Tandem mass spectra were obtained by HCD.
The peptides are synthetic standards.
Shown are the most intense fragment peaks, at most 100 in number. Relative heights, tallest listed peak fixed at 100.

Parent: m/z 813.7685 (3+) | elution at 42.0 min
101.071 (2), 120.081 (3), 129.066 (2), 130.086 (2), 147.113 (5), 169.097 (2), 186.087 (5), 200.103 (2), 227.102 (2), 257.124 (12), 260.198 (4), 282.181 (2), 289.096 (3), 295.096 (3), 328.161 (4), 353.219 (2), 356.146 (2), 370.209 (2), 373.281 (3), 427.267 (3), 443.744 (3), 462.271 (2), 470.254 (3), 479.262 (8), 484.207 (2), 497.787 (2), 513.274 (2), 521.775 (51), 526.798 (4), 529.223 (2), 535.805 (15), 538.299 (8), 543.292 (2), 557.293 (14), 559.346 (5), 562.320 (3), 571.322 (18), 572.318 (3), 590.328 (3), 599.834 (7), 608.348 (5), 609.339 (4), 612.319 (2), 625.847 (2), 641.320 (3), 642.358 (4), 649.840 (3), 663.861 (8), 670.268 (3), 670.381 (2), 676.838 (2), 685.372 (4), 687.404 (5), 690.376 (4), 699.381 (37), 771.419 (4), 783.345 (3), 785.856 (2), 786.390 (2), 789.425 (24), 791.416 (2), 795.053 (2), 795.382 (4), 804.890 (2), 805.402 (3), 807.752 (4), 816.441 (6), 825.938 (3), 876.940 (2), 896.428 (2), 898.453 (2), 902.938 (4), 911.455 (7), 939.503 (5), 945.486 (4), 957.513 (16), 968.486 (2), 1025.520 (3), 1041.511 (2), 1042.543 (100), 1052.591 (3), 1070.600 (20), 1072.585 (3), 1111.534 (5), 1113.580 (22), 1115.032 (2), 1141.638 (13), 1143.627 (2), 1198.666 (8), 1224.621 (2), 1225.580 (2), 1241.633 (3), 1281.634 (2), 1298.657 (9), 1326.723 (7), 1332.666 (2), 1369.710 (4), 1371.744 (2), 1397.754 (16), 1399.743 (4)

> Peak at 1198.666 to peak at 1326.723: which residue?
Taking the difference yields 128.057, in agreement with glutamine (Q), residue mass 128.059.

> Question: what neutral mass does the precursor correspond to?
From (m/z − 1.00728) × 3 we get 2438.284 Da.

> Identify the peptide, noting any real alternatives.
{"EAVSRVFPALAGQAPEEQGEIIK": "secure, 99%"}

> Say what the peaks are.
101.071	Q immonium
120.081	F immonium
129.066	internal AG
130.086	y1-NH3
147.113	y1
169.097	internal PA
186.087	internal GQ
200.103	internal QA
227.102	internal PE
257.124	internal AGQ
260.198	y2
282.181	internal PAL
328.161	internal AGQA
353.219	internal PALA
356.146	internal PEE
370.209	internal LAGQ
373.281	y3
443.744	b8(2+)
470.254	b9-H2O(2+)
479.262	b9(2+)
484.207	internal PEEQ
521.775	y9(2+)
526.798	b10-H2O(2+)
535.805	b10(2+)
538.299	internal PALAGQ
543.292	b5
557.293	y10(2+)
559.346	y5
562.320	b11-H2O(2+)
571.322	b11(2+)
599.834	b12(2+)
612.319	y11-H2O(2+)
641.320	y12-NH3(2+)
642.358	b6
649.840	y12(2+)
663.861	b13(2+)
670.268	internal PEEQGE
670.381	y6-NH3
676.838	y13-NH3(2+)
687.404	y6
690.376	b14-H2O(2+)
699.381	b14(2+)
771.419	b7-H2O
789.425	b7
816.441	y7
825.938	y16(2+)
939.503	b9-H2O
945.486	y8
957.513	b9
1025.520	y9-NH3
1042.543	y9
1052.591	b10-H2O
1070.600	b10
1113.580	y10
1141.638	b11
1198.666	b12
1224.621	y11-NH3
1241.633	y11
1281.634	y12-NH3
1298.657	y12
1326.723	b13
1397.754	b14

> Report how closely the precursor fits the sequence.
The deviation from the calculated m/z of 813.7675 is +1.3 ppm.

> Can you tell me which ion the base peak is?
The identity of the m/z 1042.543 peak is y9: the last 9 residues (PEEQGEIIK), charge 1+.